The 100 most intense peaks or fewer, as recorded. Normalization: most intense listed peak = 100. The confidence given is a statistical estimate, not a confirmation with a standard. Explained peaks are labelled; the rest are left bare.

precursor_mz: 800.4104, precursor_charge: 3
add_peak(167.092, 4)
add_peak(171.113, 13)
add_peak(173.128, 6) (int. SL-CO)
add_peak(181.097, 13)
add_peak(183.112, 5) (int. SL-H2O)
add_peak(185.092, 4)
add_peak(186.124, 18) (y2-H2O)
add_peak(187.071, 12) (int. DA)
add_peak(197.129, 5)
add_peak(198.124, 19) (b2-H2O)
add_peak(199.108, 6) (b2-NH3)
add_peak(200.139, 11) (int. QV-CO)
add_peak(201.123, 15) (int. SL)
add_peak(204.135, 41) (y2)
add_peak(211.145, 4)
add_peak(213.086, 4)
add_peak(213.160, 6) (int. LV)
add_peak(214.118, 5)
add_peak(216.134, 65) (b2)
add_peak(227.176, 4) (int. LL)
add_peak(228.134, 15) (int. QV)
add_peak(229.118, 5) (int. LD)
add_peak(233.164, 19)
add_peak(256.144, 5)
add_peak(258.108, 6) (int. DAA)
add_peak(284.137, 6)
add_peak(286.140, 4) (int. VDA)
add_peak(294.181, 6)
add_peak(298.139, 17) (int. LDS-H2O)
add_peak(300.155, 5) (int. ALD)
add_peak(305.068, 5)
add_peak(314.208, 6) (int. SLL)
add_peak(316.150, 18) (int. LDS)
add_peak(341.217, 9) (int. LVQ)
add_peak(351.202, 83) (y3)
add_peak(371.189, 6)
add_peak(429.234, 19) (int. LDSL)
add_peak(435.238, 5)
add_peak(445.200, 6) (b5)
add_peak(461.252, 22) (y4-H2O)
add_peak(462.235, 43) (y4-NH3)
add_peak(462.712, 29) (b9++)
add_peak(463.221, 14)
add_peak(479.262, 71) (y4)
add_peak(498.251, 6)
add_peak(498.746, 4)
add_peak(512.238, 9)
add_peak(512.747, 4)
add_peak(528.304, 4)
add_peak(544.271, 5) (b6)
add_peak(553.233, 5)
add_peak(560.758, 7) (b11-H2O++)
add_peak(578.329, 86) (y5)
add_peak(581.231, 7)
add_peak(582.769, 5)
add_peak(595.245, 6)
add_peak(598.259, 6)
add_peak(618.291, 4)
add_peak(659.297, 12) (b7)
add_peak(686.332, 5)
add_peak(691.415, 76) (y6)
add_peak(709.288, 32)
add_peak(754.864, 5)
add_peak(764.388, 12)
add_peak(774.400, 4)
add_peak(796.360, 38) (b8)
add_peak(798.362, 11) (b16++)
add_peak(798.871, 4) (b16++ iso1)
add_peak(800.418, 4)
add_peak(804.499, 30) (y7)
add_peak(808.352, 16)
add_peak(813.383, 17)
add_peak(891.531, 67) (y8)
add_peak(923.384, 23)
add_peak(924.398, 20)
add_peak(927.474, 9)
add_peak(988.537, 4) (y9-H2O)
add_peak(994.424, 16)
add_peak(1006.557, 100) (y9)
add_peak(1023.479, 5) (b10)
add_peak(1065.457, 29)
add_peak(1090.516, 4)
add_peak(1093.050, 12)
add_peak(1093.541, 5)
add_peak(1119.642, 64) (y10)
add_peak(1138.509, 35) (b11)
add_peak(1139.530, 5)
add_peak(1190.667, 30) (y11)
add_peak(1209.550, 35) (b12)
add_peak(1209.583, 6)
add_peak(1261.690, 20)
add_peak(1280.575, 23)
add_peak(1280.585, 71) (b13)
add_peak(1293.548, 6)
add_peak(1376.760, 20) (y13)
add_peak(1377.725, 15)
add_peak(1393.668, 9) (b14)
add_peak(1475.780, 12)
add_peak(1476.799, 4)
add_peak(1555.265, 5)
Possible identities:
  SKGGDVDHQVDAALDSLLVQFGK | 99%
PTMs: none
Formula: C104H167N29O36
Bonds covered: 18 of 22
Taxon: Verticillium dahliae
Neutral mass: 2398.209 Da
Residues the ladder does not order: S1-K2, G3-D5, G22-K23

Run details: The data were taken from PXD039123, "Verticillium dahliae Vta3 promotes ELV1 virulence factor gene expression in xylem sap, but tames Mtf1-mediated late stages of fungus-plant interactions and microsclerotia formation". Sample from Verticillium dahliae JR2. Mycelium grown 5 days in potato dextrose medium; protein extraction, GFP-Trap agarose pull-down, chloroform-methanol extraction, trypsin digest with RapiGest, StageTip cleanup; nanoLC-MS/MS on Q Exactive HF (HCD), MaxQuant/Perseus label-free analysis. The sample: strain: JR2; material: mycelium; medium: potato dextrose medium; time: 5 days growth; extract: GFP-Trap pull-down eluate. Protease used: trypsin. Data were collected on Q Exactive HF. The software merged each recognised isotope cluster into one peak at charge 1.